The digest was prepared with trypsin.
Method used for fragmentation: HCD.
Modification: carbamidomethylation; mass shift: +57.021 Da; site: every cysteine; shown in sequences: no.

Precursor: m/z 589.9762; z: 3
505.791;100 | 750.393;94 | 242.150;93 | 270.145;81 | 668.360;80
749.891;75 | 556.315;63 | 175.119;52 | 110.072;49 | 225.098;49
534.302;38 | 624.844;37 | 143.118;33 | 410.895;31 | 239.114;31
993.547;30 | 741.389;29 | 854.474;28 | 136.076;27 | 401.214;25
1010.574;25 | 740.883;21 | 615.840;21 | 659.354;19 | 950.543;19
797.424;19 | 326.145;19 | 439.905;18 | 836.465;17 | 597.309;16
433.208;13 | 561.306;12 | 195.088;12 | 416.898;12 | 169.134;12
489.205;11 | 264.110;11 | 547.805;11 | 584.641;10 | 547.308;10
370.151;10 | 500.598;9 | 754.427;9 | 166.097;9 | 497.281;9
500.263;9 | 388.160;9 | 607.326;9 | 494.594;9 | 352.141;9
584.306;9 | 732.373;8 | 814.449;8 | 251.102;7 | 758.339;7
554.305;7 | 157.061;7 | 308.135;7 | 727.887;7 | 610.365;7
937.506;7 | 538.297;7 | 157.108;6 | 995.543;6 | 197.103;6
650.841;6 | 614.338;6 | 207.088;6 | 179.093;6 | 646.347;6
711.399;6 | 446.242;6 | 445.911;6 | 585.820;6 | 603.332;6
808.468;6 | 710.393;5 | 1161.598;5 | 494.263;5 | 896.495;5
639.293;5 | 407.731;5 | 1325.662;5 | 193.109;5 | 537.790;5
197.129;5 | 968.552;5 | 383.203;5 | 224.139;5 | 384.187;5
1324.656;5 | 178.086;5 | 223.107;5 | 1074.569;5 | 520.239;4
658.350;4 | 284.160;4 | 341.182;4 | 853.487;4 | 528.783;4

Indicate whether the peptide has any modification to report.
Yes, report acetylation on the N-terminus.

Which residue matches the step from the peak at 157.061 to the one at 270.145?
Between the peaks lies a gap of 113.084, matching leucine or isoleucine (L/I), for which the residue mass is 113.084.

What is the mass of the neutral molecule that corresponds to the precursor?
Applying (m/z − 1.00728) × 3 yields 1766.907 Da.

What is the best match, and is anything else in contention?
1. [+42.0106]-GGIYSHTPVSLGRPER [very high]

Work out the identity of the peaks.
505.791 → y9(2+)
750.393 → y13(2+) 13C
242.150 → a3
270.145 → b3
668.360 → y12(2+)
749.891 → y13(2+)
556.315 → y10(2+)
175.119 → y1
110.072 → Imm-H
225.098 → int SH
624.844 → y11(2+)
239.114 → int HT
993.547 → y9-NH3
741.389 → y13-H2O(2+) 13C
136.076 → Imm-Y
401.214 → y3
1010.574 → y9
740.883 → y13-H2O(2+)
615.840 → y11-H2O(2+)
659.354 → y12-H2O(2+)
797.424 → y7-NH3
326.145 → int SHT
597.309 → y5-NH3
433.208 → b4
169.134 → int PV-CO
547.805 → y10-NH3(2+)
584.641 → parent-NH3(3+) 13C
547.308 → y10-H2O(2+)
370.151 → int YSH-H2O
500.598 → y13(3+) 13C
497.281 → y9-NH3(2+)
500.263 → y13(3+)
388.160 → int YSH
584.306 → parent-NH3(3+)
814.449 → y7
251.102 → int YS
157.061 → b2
308.135 → int SHT-H2O
610.365 → int PVSLGR
157.108 → y1-H2O
197.103 → int SH-CO
614.338 → y5
207.088 → int SH-H2O
710.393 → y6-NH3
896.495 → y8-NH3
639.293 → b6-H2O
407.731 → y7(2+)
197.129 → int PV
383.203 → y3-H2O
384.187 → y3-NH3
223.107 → int YS-CO
520.239 → b5
284.160 → int PVS